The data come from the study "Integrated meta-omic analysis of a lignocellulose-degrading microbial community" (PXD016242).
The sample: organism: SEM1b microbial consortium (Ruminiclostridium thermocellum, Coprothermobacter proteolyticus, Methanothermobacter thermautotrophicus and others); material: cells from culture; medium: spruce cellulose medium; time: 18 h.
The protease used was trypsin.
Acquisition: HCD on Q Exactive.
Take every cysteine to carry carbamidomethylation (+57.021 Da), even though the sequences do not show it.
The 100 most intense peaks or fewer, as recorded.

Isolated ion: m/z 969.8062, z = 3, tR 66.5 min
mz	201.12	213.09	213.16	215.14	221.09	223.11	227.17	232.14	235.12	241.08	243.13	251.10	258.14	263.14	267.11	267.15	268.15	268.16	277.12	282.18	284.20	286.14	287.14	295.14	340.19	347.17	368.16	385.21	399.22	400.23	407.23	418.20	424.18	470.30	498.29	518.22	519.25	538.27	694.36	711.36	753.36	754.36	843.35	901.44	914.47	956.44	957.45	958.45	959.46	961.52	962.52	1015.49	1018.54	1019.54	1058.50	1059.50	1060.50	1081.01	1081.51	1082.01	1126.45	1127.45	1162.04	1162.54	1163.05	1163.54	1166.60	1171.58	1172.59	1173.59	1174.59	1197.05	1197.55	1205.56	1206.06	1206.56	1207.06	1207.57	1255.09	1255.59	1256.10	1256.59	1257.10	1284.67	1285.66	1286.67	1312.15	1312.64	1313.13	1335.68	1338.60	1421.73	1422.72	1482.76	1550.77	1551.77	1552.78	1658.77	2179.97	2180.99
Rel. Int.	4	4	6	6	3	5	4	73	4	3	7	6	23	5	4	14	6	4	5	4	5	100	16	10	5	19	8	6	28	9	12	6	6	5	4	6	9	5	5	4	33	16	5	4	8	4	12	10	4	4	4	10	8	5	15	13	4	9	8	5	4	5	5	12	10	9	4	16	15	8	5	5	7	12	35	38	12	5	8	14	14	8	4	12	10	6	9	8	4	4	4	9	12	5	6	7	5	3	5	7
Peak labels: y2 (232.14), y3 (347.17), y4 (418.20), y5 (519.25), y7 (753.36), y9 (957.45), y10 (1058.50), y11 (1171.58), y12 (1284.67), y13 (1421.73), y13^2+ (711.36), y14 (1550.77), y20^2+ (1162.04), y21^2+ (1205.56), y22^2+ (1255.09), b3 (286.14), b4 (399.22), b5 (498.29), y21-17^2+ (1197.05), a3 (258.14), a5 (470.30), internal LV (213.16), internal LT (215.14), internal SY-28 (223.11), internal IL (227.17), internal PH (235.12), internal LE (243.13), internal SY (251.10), internal EH (267.11), internal GIL (284.20), b3 iso1 (287.14), b4 iso1 (400.23), y7 iso1 (754.36), y9 iso1 (958.45), y9 iso2 (959.46), y10 iso1 (1059.50), y10 iso2 (1060.50), y20^2+ iso1 (1162.54), y20^2+ iso2 (1163.05), y20^2+ iso3 (1163.54), y11 iso1 (1172.59), y11 iso2 (1173.59), y11 iso3 (1174.59), y21-17^2+ iso1 (1197.55), y22^2+ iso1 (1255.59), y22^2+ iso2 (1256.10), y22^2+ iso3 (1256.59), y12 iso1 (1285.66), y12 iso2 (1286.67), y14 iso1 (1551.77), y14 iso2 (1552.78)
Suggested sequence: DGILVSYMSDYLEHLLTGFPHTAN(+0.98)GR - 99%
Mass error: +2.0 ppm | Matched intensity: 65% | Cleavages seen: 15 of 25 | Protein: TldD protein (tldD, B5Y9Y2) | Organism: Coprothermobacter proteolyticus | Residues whose order the peaks leave open: D1-I3, Y7-L12, G18-F19, P20-H21, G25-R26